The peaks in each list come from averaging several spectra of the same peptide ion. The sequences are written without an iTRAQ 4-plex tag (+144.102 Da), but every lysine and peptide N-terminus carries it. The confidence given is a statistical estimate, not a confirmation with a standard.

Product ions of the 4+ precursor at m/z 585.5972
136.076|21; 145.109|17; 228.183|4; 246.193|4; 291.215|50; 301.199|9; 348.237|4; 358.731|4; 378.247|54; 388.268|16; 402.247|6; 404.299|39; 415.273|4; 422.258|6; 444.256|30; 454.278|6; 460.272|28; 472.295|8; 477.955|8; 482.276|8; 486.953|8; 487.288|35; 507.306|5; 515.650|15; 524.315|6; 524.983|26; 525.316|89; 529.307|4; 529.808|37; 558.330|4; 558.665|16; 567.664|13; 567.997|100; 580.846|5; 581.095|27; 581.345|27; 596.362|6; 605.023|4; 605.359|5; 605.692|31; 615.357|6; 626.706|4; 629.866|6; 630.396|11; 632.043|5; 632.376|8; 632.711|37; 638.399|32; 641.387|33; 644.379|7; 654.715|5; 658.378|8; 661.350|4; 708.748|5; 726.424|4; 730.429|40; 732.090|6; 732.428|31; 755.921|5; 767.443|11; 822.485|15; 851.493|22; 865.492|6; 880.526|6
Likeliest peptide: AIDKINDKEIEIFSK
Conf.: firm
Modifications: only the fixed ones; Elemental formula: C95[13C]12H179N23[15N]4O30; Calculated mass: 2338.3595 Da; Matched intensity: 69%; Bond coverage: 12 of 14; Residues the ladder does not order: I2-D3, K8-E9
Explained peaks: 568.00 [b11+++], 525.32 [y3], 378.25 [y2], 291.22 [y1], 730.43 [b9++], 632.71 [y12+++], 529.81 [b7++], 487.29 [b9+++], 641.39 [y8++], 638.40 [y4], 605.69 [b12+++], 444.26 [b3], 581.10 [prec-H2O++++], 581.35 [prec-NH3++++], 524.98 [b10+++], 851.49 [b11++], 145.11 [tag ion], 767.44 [y5], 632.38 [y8-H2O++], 472.30 [b6++], 644.38 [int(KEIE)], 402.25 [int(KE)], 615.36 [int(DKIN)], 880.53 [y6], 708.75 [y14+++], 755.92 [y10++], 507.31 [y3-H2O], 654.72 [b13+++], 358.73 [b4++], 415.27 [b5++]

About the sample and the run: organism=Plasmodium falciparum. Fragmentation = HCD.